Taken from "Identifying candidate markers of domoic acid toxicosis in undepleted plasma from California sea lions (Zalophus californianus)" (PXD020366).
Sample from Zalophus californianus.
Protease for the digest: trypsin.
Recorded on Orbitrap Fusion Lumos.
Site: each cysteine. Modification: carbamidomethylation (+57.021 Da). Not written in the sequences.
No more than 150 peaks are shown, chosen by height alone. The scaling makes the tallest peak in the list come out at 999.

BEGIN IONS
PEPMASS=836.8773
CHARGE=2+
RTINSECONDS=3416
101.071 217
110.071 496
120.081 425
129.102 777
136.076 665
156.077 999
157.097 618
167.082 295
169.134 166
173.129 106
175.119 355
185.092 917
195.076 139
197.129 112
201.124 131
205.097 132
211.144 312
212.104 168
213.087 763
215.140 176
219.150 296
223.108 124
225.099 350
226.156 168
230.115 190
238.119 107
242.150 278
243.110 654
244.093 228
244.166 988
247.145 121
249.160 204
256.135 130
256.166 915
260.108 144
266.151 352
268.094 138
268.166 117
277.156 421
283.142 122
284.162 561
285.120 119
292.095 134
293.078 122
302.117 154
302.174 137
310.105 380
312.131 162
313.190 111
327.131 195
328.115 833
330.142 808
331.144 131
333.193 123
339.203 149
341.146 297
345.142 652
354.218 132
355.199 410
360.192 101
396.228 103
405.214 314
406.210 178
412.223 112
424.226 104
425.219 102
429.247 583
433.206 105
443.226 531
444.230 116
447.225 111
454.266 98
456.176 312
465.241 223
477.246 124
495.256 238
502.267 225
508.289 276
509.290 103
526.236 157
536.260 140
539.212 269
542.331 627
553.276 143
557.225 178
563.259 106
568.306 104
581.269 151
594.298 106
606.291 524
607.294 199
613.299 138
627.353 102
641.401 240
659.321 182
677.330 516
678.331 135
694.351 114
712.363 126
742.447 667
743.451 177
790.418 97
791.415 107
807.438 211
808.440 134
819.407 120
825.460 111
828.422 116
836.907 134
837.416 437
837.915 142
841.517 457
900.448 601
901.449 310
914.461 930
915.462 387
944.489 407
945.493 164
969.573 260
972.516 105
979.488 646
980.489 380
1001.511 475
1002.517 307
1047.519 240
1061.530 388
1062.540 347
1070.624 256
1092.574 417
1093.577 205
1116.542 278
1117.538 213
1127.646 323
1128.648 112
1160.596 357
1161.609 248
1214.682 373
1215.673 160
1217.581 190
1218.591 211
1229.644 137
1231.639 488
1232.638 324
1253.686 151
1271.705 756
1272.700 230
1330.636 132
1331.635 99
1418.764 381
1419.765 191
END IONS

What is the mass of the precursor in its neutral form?
It comes to 1671.740 Da, via (m/z − 1.00728) × 2.

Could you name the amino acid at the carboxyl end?
Histidine [H].

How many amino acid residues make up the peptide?
16 residues.

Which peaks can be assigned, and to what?
156.077  y1 +H
243.110  y2 +S
330.142  y3 +S
443.226  y4 +L
606.291  y5 +Y
677.330  y6 +A
790.418  y7 +L
424.226  y8++ +G
944.489  y9 +P
1001.511  y10 +G
1116.542  y11 +D
1217.581  y12 +T
213.087  b2 +DP
328.115  b3 +D
456.176  b4 +Q
557.225  b5 +T
225.099  y2-H2O
312.131  y3-H2O
425.219  y4-H2O
659.321  y6-H2O
195.076  b2-H2O
310.105  b3-H2O
539.212  b5-H2O
185.092  a2
212.104  internal GPG
242.150  internal GLA
268.166  internal PGL
327.131  internal DGPG
339.203  internal PGLA
341.146  internal PDQ
345.142  internal DQT
405.214  internal GLAY
502.267  internal PGLAY
101.071  imm(Q)
110.071  imm(H)
136.076  imm(Y)
331.144  y3 13C
444.230  y4 13C
607.294  y5 13C
678.331  y6 13C
945.493  y9 13C
1002.517  y10 13C
1117.538  y11 13C
1218.591  y12 13C

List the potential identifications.
DPDQTDGPGLAYLSSH
Reliability: 99%

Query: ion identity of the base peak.
The ion at m/z 156.077 is y1, corresponding to the last residue (H), charge 1+.

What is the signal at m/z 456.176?
The peak at m/z 456.176 belongs to b4, i.e. the first 4 residues (DPDQ), charge 1+.